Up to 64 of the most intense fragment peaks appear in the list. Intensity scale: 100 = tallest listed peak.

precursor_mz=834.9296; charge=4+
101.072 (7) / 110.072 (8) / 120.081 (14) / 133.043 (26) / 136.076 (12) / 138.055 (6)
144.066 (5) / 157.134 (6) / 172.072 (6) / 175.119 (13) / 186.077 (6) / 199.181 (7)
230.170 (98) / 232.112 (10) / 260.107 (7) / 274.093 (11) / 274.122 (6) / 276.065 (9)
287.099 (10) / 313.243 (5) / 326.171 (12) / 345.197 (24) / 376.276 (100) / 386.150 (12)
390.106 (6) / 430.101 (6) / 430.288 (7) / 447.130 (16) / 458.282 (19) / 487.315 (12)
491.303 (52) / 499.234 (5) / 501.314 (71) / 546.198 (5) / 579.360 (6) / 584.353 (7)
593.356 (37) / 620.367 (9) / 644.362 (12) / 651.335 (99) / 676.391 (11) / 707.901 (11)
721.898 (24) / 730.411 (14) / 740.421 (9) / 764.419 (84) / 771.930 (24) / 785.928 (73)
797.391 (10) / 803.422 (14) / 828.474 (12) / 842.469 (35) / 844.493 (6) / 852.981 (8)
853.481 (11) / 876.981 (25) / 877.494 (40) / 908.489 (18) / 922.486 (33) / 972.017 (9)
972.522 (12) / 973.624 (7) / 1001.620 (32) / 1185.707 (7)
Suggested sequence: (tmt)-DIWK(tmt)PSPC(cam)QIC(cam)VC(cam)DNGAILC(cam)DK(tmt) [secure]
Elemental formula: C135[13C]12H237N34[15N]3O42S4
Theoretical neutral mass: 3335.6743 Da
Error: +4.5 ppm
Backbone bonds with an ion: 14 of 21
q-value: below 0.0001
Source protein: Collagen alpha-2(V) chain (Col5a2, Q3U962)
Residues: 51-72
Neutral mass: 3335.689 Da
Order not fixed by the main ion series: P5-S6, P7-C8, C13-I18
Interpreted peaks:
* 101.07 = immonium Q
* 133.04 = immonium C(cam)
* 172.07 = internal NG
* 230.17 = whole tag
* 232.11 = internal C(cam)V-CO
* 260.11 = internal C(cam)V
* 274.12 = internal IC(cam)
* 276.07 = internal C(cam)D
* 287.10 = internal DNG
* 326.17 = y3^2
* 345.20 = b1
* 376.28 = y1
* 386.15 = internal PC(cam)Q
* 390.11 = internal C(cam)DN
* 430.29 = a2
* 447.13 = internal C(cam)DNG
* 458.28 = b2
* 491.30 = y2
* 499.23 = internal PC(cam)QI
* 501.31 = b4^2
* 584.35 = b6-H2O^2
* 593.36 = b6^2
* 644.36 = b3
* 651.34 = y3
* 721.90 = b8^2
* 764.42 = y4
* 785.93 = b9^2
* 842.47 = b10^2
* 922.49 = b11^2
* 972.02 = b12^2
* 972.52 = b12^2 iso1
* 973.62 = a4
* 1001.62 = b4
* 1185.71 = b6

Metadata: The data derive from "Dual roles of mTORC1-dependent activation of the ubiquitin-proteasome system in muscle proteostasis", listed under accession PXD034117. The sample was taken from Mus musculus. The sample: material: skeletal muscle. The peptides result from digestion with trypsin. The measurements were made on Q Exactive HF.